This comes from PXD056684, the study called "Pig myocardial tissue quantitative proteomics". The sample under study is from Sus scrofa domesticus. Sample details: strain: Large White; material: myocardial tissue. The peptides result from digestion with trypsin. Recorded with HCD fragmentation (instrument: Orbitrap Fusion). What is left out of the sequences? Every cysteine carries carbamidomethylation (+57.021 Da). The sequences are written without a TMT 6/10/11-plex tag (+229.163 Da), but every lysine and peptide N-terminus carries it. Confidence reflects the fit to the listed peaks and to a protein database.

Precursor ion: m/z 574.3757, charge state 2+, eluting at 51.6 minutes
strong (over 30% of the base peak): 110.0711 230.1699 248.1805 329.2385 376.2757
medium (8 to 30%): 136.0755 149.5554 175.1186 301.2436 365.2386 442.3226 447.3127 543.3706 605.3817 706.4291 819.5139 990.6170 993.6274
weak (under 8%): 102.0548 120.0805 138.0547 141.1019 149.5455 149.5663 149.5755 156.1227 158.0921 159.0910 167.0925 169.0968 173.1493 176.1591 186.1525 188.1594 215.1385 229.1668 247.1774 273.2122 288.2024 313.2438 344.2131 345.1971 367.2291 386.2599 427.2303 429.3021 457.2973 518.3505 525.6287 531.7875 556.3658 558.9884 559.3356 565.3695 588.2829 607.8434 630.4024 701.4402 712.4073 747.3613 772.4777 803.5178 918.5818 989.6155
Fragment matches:
ion	m/z
y1	376.2757
y2	447.3127
y3	518.3505
y4	605.3817
y5	706.4291
y6	819.5139
b1	329.2385
b2	442.3226
b3	543.3706
b4	630.4024
b5	701.4402
b6	772.4777
y2-H2O	429.3021
a1	301.2436
parent-H2O^2	565.3695
whole tag	230.1699
Possible identities: {"VLTSAAK": "firm, 99%"}
Calculated monoisotopic mass: 1146.7378 Da; Precursor mass error: -0.8 ppm; Matched intensity: 42%; Backbone bonds with an ion: 6 of 6; Order not shown by the fragments: none